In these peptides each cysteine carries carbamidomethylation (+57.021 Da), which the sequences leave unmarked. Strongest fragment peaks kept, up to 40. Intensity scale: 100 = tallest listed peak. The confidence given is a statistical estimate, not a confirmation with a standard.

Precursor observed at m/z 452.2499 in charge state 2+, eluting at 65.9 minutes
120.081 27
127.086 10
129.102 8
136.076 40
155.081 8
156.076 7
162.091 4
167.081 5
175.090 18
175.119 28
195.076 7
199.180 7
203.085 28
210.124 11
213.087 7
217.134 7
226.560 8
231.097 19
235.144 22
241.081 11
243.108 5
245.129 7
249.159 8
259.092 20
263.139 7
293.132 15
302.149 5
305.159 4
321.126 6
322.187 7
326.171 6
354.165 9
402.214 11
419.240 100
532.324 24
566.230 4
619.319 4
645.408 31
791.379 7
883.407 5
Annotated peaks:
175.119,y1
322.187,y2
419.240,y3
532.324,y4
645.408,y5
259.092,b2
305.159,y2-NH3
402.214,y3-NH3
241.081,b2-H2O
354.165,b3-H2O
231.097,a2
217.134,int(PF-CO)
245.129,int(PF)
120.081,immonium F
Call: EELLPFR [99%]
Chemical formula: C42H66N10O12
Monoisotopic mass: 902.4862 Da
Bond coverage: 5 of 6
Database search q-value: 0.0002
Species: Fervidobacterium pennivorans
Order not shown by the fragments: none

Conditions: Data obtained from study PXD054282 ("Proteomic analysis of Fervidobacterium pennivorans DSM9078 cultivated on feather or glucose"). Material from Fervidobacterium pennivorans DSM 9078 was analysed. The sample: strain: DSM 9078; genome: CP003260. The proteins were cleaved with trypsin. The experiment used Orbitrap Exploris 480 as its mass spectrometer.